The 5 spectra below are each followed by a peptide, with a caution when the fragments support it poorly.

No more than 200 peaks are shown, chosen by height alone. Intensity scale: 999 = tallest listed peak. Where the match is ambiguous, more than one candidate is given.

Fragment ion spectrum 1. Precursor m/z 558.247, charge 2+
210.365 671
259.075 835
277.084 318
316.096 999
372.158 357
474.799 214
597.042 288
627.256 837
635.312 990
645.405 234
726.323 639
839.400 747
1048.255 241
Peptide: EM[Oxidation]LVC[Carbamidomethyl]YER - strong, 90%
Calculated mass: 1114.4787 Da
Intensity explained: 51%
Source protein: Glucosylglycerol-phosphate synthase (ggpS, O65979)
Residues the ladder does not order: E1-M2, C5-R8
Fragment ions: y4+ (627.26), b2-H2O+ (259.08), y6+ (839.40), y5+ (726.32), b3-H2O+ (372.16), b2+ (277.08)

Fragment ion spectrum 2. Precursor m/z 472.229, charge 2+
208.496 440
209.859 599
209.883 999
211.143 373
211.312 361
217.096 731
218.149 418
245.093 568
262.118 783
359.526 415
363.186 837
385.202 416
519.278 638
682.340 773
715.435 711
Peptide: FNYGVSEK - moderate, 80%
Fragment ions: y3+ (363.19), b2+ (262.12), y6+ (682.34), y5+ (519.28), b2-NH3+ (245.09)

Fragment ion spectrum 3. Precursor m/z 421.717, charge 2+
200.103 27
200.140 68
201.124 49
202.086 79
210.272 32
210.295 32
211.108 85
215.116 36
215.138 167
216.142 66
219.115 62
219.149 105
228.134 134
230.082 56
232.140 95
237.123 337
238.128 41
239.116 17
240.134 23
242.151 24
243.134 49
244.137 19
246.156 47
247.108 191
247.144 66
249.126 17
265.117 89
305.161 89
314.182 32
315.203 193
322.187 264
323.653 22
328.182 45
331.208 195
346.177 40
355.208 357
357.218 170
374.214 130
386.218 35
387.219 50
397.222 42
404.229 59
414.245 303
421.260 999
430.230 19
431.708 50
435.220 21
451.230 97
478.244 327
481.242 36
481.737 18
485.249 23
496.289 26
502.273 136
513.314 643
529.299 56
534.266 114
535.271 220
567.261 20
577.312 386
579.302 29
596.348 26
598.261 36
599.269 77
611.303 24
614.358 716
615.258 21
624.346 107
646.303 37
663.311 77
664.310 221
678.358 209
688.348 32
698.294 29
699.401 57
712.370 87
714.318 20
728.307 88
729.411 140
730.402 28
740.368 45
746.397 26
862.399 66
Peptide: YTVM[Oxidation]VGR via the M+1 peak - very strong, 99%
Calculated mass: 840.4164 Da
Intensity explained: 39%
Source protein: Adenylosuccinate lyase (purB, A0ABT6F211)
Residues the ladder does not order: G6-R7
Fragment ions: y6-CH4SO+ (614.36), y5-CH4SO+ (513.31), y5+ (577.31), a2+ (237.12), y4+ (478.24), y4-CH4SO+ (414.25), y6+ (678.36), y3+ (331.21), b2-H2O+ (247.11), y2+ (232.14), b2+ (265.12), a2+ M+1 (238.13), b3-H2O+ (346.18), y2-NH3+ (215.12), y3-NH3+ (314.18)

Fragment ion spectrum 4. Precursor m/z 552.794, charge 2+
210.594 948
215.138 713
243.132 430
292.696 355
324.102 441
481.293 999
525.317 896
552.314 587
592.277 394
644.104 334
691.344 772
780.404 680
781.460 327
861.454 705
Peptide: EIAVVGLSC[Carbamidomethyl]R via the M+1 peak - very weak, 35%
Fragment ions: y6+ (691.34), a2+ (215.14), y8+ (861.45), b2+ (243.13), y5+ (592.28)

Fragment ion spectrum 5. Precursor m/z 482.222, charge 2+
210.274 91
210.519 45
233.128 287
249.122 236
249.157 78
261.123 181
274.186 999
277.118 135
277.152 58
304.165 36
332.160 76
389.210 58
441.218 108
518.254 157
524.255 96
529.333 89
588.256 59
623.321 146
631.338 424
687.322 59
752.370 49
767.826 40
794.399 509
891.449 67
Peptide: FEVM[Oxidation]HER - strong, 85%
Calculated mass: 962.4280 Da
Intensity explained: 23%
Residues the ladder does not order: F1-E2, E6-R7
Fragment ions: a2+ (249.12), y5-CH4SO+ (623.32), b2+ (277.12), y3+ (441.22), y4-CH4SO+ (524.26), y4+ (588.26), y5+ (687.32), y6-CH4SO+ (752.37), y2+ (304.17)

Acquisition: The study's record names Synechococcus sp. and Picosynechococcus sp. PCC 7002. APEX2 proximity labelling was used to map the thylakoid lumen proteome of the cyanobacterium Synechococcus sp. PCC 7002. Biotinylated proteins from cells expressing lumen-targeted PsbU-APEX2 were compared with those from cells expressing cytoplasmic GFP-APEX2 (two independent samples each) by label-free proteomics. In vivo biotin-phenol/H2O2 labelling, bead-beating lysis in RIPA buffer, streptavidin bead enrichment, on-bead trypsin digestion, STAGE-tip desalting; nanoLC on BEH C18 with a 160 min gradient, Q Exactive HF-X top-12 DDA; MaxQuant LFQ. Experimental condition: strain: PCC 7002; material: cells; medium: A+ medium, 37 °C, continuous light; treatment: biotin-phenol 2.5 mM 30 min then H2O2 10 mM 1 min (APEX2 labelling); extract: streptavidin enrichment of biotinylated proteins, on-bead trypsin digest. The digesting enzyme was trypsin. What were the spectra measured on? Q Exactive HF-X. Fragments with a clear isotope pattern were recalculated as singly charged ions.